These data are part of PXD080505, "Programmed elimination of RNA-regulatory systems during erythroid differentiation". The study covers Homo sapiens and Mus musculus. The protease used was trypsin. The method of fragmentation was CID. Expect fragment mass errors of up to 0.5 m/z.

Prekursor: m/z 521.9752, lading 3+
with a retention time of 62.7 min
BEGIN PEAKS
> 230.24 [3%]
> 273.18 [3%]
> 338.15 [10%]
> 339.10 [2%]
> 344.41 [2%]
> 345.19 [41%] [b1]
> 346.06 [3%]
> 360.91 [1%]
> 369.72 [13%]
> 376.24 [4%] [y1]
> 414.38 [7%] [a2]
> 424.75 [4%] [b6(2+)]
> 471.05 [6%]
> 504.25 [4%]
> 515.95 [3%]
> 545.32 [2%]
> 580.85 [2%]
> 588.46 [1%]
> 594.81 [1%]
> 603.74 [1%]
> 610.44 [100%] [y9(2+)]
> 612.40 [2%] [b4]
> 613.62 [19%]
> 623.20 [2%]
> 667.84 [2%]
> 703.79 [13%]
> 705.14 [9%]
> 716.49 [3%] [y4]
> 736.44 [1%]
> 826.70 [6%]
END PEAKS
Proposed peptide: [TMT6plex]-DPGLVDQLVK[TMT6plex], carrying a sodium ion in place of a proton (+21.982 Da) at an undetermined site
Probability correct: 0.90
Precursor neutral mass: 1562.904 Da